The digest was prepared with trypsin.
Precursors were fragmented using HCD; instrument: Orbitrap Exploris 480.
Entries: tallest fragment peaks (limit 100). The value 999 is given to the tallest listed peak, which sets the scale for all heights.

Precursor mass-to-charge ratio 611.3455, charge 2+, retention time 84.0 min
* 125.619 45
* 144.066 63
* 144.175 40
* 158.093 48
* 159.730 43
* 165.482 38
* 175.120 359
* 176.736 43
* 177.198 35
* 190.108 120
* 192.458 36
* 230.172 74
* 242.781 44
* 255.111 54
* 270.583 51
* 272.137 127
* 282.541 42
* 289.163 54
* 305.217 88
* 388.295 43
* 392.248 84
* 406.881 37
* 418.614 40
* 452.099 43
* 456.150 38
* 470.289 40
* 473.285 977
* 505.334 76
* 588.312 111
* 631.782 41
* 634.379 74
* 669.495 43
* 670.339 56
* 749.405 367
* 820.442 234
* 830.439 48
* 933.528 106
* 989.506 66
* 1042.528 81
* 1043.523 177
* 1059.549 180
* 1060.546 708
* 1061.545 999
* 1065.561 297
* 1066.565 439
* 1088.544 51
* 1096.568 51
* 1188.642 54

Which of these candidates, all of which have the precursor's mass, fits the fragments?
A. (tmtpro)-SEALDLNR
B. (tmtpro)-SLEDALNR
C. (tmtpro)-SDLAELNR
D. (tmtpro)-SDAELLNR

Answer: B, (tmtpro)-SLEDALNR. Per candidate, the matched b and y ions number 6 for A, 11 for B, 6 for C and 6 for D.

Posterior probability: 0.99
What each peak is: 158.093 y1-NH3; 175.120 y1; 272.137 y2-NH3; 289.163 y2; 305.217 intact tag; 392.248 b1; 473.285 y4; 505.334 b2; 588.312 y5; 634.379 b3; 749.405 b4; 820.442 b5; 830.439 y7; 933.528 b6